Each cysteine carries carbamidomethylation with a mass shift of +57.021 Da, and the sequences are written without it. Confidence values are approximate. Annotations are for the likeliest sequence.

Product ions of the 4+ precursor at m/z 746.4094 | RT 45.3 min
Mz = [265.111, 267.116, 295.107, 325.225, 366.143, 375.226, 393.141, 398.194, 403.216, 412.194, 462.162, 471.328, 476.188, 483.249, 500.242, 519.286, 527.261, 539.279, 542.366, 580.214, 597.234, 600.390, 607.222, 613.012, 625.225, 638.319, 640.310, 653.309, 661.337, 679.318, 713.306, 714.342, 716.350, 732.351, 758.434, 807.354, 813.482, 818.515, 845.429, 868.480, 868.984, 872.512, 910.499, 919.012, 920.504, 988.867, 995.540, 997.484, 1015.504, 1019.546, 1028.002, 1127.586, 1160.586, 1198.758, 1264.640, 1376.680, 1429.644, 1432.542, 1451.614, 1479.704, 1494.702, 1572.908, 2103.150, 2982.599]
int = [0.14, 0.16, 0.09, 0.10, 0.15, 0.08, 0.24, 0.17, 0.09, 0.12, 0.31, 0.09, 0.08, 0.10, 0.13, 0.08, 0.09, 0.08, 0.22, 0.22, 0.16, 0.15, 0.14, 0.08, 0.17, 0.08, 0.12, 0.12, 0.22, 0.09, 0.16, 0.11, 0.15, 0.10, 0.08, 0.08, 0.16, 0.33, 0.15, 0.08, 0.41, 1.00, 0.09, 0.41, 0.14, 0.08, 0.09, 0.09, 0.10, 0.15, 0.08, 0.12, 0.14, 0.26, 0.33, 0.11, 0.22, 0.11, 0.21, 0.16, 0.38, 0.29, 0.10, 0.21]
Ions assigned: 471.328: y4+, 542.366: y5+ +A, 818.515: y7+ +YI, 1198.758: y11+, 758.434: y14++ +DTT, 1572.908: y15+ +G, 868.480: y16++ +Y, 919.012: y17++ +T, 613.012: y17+++, 732.351: b8+, 845.429: b9+ +I, 910.499: y17-NH3++, 483.249: b5-H2O+, 714.342: b8-H2O+, 1015.504: b11-H2O+, 2982.599: precursor+, 325.225: PVK internal, 403.216: STIT internal
First choice: LANTTSSGISTITYGDTTPALVYIAPVKK (very likely)
Molecular formula: C134H220N32O44 | Precursor mass error: +4.1 ppm | Intensity explained: 27% | Bonds covered: 10 of 28 | Protein: Hypothetical lipoprotein (Fjoh_0405, A5FMX3) | Location: 164-192 | Taxon: Flavobacterium johnsoniae

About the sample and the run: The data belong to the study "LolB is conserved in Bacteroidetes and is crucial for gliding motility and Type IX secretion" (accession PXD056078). Derived from Flavobacterium johnsoniae. Proteins were cut into peptides with trypsin. Data acquired on timsTOF Pro.